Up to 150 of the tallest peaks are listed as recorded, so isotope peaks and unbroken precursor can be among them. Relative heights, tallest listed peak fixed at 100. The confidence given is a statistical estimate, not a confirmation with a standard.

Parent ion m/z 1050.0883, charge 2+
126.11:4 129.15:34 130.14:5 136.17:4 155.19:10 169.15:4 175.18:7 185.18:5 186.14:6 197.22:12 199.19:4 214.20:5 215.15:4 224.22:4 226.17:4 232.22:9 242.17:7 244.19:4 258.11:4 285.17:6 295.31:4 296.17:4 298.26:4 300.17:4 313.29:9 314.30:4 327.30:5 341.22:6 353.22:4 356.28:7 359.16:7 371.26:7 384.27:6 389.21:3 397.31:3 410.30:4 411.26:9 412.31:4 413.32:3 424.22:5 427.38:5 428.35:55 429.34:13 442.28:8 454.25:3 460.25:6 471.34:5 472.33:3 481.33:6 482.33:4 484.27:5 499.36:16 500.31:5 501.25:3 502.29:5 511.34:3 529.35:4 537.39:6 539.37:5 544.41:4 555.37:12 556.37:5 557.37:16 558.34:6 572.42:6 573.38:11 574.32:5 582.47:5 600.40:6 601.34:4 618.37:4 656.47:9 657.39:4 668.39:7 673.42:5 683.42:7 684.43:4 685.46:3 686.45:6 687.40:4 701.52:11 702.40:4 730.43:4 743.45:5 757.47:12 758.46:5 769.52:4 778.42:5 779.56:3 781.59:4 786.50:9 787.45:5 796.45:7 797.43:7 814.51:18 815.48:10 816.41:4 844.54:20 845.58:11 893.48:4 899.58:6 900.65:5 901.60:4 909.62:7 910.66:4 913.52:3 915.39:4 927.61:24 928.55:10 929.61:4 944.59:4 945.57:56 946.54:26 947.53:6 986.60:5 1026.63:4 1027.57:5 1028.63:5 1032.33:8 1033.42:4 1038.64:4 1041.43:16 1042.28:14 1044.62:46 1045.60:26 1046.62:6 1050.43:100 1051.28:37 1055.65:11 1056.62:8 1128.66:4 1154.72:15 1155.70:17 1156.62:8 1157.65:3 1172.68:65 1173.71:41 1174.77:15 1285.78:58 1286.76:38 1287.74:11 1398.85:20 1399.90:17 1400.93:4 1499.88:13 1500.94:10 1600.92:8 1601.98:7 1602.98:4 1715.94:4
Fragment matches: y1 +R = 175.18; y2 +G = 232.22; y4 +PV = 428.35; y5 +E = 557.37; y6 +V = 656.47; y7 +T = 757.47; y8 +S = 844.54; y9 +T = 945.57; y10 +V = 1044.62; y11 +Q = 1172.68; y12 +L = 1285.78; y13 +L = 1398.85; y14 +T = 1499.88; y15 +T = 1600.92; y16 +D = 1715.94; b2 +KI = 242.17; b3 +A = 313.29; b4 +A = 384.27; b5 +D = 499.36; b6 +T = 600.40; b7 +T = 701.52; b8 +L = 814.51; b9 +L = 927.61; b10 +Q = 1055.65; b11 +V = 1154.72; y4-H2O = 410.30; y4-NH3 = 411.26; y5-H2O = 539.37; y10-H2O = 1026.63; y10-NH3 = 1027.57; y11-NH3 = 1155.70; b2-H2O = 224.22; b3-H2O = 295.31; b5-H2O = 481.33; b6-H2O = 582.47; b7-H2O = 683.42; b8-H2O = 796.45; b8-NH3 = 797.43; b9-H2O = 909.62; b10-NH3 = 1038.64; a4 = 356.28; a5 = 471.34; a6 = 572.42; a7 = 673.42; a8 = 786.50; a9 = 899.58; precursor-H2O++ = 1041.43; y4 iso1 = 429.34; b5 iso1 = 500.31; y5 iso1 = 558.34; y6 iso1 = 657.39; b7 iso1 = 702.40; y7 iso1 = 758.46; b8 iso1 = 815.48; y8 iso1 = 845.58; y9 iso1 = 946.54; y10 iso1 = 1045.60; b10 iso1 = 1056.62; y11-NH3 iso1 = 1156.62; y11 iso1 = 1173.71; y12 iso1 = 1286.76; y13 iso1 = 1399.90; y14 iso1 = 1500.94; y15 iso1 = 1601.98
Plausible peptides: {"KIAADTTLLQVTSTVEPVGR": "99%"}
Modifications: none
Calculated monoisotopic mass: 2098.1634 Da
Bond coverage: 17 of 19
Protein: Uncharacterized protein (A0A913XUB9)
Position in protein: 23-42
Taxon: Exaiptasia diaphana
Measured neutral mass: 2098.162 Da

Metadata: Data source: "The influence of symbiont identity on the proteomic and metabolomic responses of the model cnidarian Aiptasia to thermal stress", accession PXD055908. Material from Exaiptasia diaphana was analysed. Sample details: material: host tissue fraction (symbionts removed). Digest: trypsin. The mass spectrometer used was Orbitrap Fusion Lumos, with HCD as the fragmentation method. Fragment m/z values are accurate only to about 0.5.